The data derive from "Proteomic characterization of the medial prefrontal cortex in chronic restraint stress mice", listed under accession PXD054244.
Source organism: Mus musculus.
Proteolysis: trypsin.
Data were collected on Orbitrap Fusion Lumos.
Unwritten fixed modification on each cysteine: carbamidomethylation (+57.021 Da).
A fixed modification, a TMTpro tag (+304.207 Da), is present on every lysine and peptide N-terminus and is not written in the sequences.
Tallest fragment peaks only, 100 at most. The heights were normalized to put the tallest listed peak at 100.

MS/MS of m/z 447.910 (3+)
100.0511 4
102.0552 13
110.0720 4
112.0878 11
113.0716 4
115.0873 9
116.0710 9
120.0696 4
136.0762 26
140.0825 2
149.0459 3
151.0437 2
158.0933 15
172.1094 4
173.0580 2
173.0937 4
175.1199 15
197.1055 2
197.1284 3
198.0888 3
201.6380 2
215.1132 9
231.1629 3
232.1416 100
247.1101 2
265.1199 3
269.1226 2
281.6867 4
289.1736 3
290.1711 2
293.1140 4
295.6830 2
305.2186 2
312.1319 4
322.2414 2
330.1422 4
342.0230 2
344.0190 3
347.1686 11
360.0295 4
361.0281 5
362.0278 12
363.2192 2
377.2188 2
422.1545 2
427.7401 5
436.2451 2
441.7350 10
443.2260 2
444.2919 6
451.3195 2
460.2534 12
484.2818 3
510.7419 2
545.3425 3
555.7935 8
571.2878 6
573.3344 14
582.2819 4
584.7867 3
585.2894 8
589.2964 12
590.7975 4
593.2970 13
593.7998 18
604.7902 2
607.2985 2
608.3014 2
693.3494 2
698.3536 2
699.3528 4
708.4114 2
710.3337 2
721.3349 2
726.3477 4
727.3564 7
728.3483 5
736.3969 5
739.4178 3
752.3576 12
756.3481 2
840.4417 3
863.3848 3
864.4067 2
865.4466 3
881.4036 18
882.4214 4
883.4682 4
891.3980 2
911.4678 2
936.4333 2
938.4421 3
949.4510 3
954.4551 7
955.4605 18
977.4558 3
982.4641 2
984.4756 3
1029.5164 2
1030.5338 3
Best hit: REYEIDGR
Reliability: confident
Formula: C51[13C]7H93N15[15N]2O19 | Calculated monoisotopic mass: 1340.7009 Da | Bond coverage: 7 of 7 | Source protein: Disks large homolog 4 (Dlg4, Q62108) | Species: Mus musculus | Order not fixed by the main ion series: none
Assigned peaks: 102.0552 (immonium E) | 112.0878 (immonium R-NH3) | 136.0762 (immonium Y) | 158.0933 (y1-NH3) | 173.0580 (int(DG)) | 175.1199 (y1) | 197.1055 (y5 3+) | 215.1132 (y2-NH3) | 231.1629 (b1 2+) | 232.1416 (y2) | 265.1199 (int(EY-CO)) | 293.1140 (int(EY)) | 295.6830 (b2 2+) | 330.1422 (y3-NH3) | 347.1686 (y3) | 377.2188 (b3 2+) | 422.1545 (int(EYE)) | 441.7350 (b4 2+) | 443.2260 (y4-NH3) | 460.2534 (y4) | 555.7935 (b6 2+) | 571.2878 (y5-H2O) | 573.3344 (b2-NH3) | 589.2964 (y5) | 736.3969 (b3-NH3) | 752.3576 (y6) | 863.3848 (y7-H2O) | 865.4466 (b4-NH3) | 881.4036 (y7)